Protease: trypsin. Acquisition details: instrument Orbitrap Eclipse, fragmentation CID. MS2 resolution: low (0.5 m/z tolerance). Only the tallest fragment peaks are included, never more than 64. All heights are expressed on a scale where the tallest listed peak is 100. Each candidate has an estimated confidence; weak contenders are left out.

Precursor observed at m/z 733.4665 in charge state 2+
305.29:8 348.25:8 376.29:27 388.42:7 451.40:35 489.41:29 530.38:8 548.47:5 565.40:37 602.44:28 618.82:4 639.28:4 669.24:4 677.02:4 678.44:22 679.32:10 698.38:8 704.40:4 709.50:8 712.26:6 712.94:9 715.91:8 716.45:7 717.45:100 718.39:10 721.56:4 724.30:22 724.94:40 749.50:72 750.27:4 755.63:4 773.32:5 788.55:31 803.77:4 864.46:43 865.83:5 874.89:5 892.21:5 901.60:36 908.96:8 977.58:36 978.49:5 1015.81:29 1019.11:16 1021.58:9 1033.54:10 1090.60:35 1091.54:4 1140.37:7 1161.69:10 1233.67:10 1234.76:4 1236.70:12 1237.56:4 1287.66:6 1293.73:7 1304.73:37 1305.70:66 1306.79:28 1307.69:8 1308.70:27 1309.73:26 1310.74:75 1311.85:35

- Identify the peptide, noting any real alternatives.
  (tmtpro)-ALLDALNK(tmtpro)
Est. probability: 0.99

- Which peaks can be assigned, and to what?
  {"451.40": "y(1)", "565.40": "y(2)", "678.44": "y(3)", "749.50": "y(4)", "864.46": "y(5)", "977.58": "y(6)", "1090.60": "y(7)", "376.29": "b(1)", "489.41": "b(2)", "602.44": "b(3)", "717.45": "b(4)", "788.55": "b(5)", "901.60": "b(6)", "548.47": "y(2)-NH3", "348.25": "a(1)", "724.94": "parent-H2O(2+)", "679.32": "y(3)+i", "718.39": "b(4)+i", "978.49": "y(6)+i", "1091.54": "y(7)+i"}